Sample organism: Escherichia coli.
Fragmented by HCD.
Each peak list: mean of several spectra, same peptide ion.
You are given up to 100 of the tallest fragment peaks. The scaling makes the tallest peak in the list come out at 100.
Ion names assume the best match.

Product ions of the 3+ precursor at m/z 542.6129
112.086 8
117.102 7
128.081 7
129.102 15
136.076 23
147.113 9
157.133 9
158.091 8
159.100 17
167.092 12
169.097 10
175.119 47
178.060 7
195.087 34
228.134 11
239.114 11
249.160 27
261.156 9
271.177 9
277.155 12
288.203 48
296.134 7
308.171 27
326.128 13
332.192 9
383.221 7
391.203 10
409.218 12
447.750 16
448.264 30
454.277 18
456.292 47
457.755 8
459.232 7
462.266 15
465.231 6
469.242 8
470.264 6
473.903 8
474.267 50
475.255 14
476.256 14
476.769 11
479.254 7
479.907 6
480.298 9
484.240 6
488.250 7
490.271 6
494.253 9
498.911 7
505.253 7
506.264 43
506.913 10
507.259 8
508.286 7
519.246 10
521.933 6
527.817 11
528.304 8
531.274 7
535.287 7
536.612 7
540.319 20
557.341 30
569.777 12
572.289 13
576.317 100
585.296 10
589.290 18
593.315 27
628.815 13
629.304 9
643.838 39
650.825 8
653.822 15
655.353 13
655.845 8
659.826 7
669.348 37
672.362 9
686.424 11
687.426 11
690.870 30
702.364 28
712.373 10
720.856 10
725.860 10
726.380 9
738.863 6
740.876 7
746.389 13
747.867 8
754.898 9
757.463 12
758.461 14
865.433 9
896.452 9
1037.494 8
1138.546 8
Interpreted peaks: 175.12 y1 +R, 288.20 y2 +I, 456.29 y4 +PA, 557.34 y5 +T, 672.36 y6 +D, 479.25 y8(2+) +RE, 593.32 y10(2+) +VE, 643.84 y11(2+) +T, 712.37 y12(2+) +H, 740.88 y13(2+) +G, 494.25 y13(3+), 158.09 y1-NH3, 271.18 y2-NH3, 540.32 y5-NH3, 536.61 parent-H2O(3+), 296.13 int. GHT, 112.09 R-NH3 immonium
Candidate: I(diox)GHTVEREDTPAIR - 0.99
PTMs: dioxidation on I1
Monoisotopic mass: 1624.8169 Da
Matched intensity: 23%
From protein: Large ribosomal subunit protein uL30 (rpmD, P0AG51)